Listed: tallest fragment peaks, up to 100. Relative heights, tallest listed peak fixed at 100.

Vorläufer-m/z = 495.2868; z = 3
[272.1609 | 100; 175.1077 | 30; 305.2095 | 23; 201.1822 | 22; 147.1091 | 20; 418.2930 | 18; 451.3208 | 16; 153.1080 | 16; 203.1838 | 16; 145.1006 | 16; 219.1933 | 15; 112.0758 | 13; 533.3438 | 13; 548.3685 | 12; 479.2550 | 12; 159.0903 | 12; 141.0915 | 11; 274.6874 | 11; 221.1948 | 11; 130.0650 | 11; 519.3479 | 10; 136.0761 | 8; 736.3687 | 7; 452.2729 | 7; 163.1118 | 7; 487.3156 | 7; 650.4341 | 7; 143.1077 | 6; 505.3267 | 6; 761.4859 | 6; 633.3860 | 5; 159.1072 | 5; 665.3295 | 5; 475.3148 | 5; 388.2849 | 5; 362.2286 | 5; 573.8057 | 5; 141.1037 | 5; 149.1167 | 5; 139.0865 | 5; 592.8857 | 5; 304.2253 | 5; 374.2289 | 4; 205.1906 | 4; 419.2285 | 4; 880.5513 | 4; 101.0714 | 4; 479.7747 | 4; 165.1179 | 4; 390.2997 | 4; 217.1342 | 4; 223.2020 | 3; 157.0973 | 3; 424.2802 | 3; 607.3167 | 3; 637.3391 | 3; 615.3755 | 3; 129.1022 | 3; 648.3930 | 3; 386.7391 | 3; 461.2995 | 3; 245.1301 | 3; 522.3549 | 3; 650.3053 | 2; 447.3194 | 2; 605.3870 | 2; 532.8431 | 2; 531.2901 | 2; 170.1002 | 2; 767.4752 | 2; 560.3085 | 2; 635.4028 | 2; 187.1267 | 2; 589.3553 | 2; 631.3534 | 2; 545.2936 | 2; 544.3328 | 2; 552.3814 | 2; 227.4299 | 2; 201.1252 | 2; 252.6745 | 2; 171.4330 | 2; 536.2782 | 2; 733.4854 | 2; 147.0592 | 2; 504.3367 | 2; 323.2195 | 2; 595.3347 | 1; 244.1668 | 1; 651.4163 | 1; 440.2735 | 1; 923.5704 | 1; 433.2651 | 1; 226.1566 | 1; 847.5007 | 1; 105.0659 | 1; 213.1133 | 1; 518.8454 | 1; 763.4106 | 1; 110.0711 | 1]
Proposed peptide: (+304.21)-C(+71.04)WALSPK(+304.21)
Confidence: possible, 40%
Marked peaks:
  159.0903 Imm-W
  274.6874 y2^2+
  305.2095 tag ion
  451.3208 y1
  479.2550 b1
  548.3685 y2
  635.4028 y3
  637.3391 a2
  665.3295 b2
  736.3687 b3

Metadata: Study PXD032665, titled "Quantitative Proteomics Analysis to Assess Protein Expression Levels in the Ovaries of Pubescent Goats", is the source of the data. The sample was obtained from Capra hircus. Experimental condition: strain: Anhui white goat; material: ovary; itraq mix: prepubertal and pubertal ovaries. Proteolytic enzyme: trypsin. Acquired on Q Exactive HF.